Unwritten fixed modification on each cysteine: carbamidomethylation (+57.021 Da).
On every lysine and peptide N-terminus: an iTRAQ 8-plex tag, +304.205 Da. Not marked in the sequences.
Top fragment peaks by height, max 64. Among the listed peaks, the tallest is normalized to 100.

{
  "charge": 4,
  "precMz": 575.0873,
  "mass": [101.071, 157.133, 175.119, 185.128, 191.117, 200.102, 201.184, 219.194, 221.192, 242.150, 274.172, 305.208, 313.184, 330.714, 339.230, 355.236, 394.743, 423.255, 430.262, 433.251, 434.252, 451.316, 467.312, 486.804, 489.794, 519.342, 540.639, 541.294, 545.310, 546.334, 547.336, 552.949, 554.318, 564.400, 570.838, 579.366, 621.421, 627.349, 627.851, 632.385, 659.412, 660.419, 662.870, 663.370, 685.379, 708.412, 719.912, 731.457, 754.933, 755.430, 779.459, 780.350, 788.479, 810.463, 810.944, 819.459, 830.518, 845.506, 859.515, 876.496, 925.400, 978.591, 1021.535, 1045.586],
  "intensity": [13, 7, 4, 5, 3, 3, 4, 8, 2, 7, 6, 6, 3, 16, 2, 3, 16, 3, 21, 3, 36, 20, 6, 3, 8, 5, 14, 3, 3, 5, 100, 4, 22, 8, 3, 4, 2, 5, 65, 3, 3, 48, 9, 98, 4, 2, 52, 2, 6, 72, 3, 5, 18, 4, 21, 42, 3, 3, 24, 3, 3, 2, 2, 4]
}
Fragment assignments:
mz,ion
101.071,imm Q
157.133,AL-CO internal
175.119,y1
185.128,AL internal
200.102,QA internal
242.150,IQ internal
313.184,IQA internal
434.252,b1
489.794,y5^2+
519.342,a2
545.310,y6-H2O^2+
547.336,b2
554.318,y6^2+
627.851,y7^2+
660.419,b3
663.370,y8^2+
719.912,y9^2+
755.430,y10^2+
788.479,b4
810.944,y11-NH3^2+
819.459,y11^2+
859.515,b5
978.591,y5
Candidates:
  ELIQALAFEEEKLR, probability 0.99
Mods: only the fixed ones | Calculated mass: 2296.3252 Da | Bond coverage: 10 of 13 | Measured neutral mass: 2296.320 Da

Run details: The sample derives from Phaeodactylum tricornutum. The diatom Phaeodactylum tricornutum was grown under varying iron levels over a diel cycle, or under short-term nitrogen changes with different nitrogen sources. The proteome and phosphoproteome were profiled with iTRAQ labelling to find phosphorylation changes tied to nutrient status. Recorded for this sample: material: cells. The digesting enzyme was trypsin. Recorded on LTQ Orbitrap Velos.